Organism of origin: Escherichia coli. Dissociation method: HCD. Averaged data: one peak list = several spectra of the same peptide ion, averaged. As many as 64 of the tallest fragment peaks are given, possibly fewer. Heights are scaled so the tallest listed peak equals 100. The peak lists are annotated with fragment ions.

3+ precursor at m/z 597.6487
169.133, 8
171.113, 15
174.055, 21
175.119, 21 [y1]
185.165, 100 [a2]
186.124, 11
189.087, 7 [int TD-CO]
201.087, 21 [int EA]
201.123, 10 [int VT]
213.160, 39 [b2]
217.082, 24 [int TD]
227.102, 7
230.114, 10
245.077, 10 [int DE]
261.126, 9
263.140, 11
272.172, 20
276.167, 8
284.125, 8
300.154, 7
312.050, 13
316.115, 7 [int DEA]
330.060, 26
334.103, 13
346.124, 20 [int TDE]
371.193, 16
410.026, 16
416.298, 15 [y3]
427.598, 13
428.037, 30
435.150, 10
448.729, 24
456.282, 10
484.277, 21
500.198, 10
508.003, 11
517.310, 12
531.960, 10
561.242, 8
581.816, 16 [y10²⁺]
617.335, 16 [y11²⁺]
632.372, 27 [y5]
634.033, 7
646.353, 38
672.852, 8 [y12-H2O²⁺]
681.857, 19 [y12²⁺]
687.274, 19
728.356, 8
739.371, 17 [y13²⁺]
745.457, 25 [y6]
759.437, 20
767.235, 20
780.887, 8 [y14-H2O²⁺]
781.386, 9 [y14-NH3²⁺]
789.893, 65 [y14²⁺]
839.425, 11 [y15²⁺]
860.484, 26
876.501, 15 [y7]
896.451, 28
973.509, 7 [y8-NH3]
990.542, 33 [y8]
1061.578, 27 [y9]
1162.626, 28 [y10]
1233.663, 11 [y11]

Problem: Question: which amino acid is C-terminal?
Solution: R (arginine).

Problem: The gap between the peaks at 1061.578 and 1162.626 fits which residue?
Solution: Here the gap is 101.048, a match for threonine (T) with its residue mass of 101.048.

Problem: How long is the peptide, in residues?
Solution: 16 residues.

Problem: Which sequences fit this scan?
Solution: IVTDEATANMLTDKLR (very high, 99%)

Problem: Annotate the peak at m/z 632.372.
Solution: The ion observed at m/z 632.372 is y5. It represents the last 5 residues (TDKLR), charge 1+.

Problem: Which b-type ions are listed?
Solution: b2.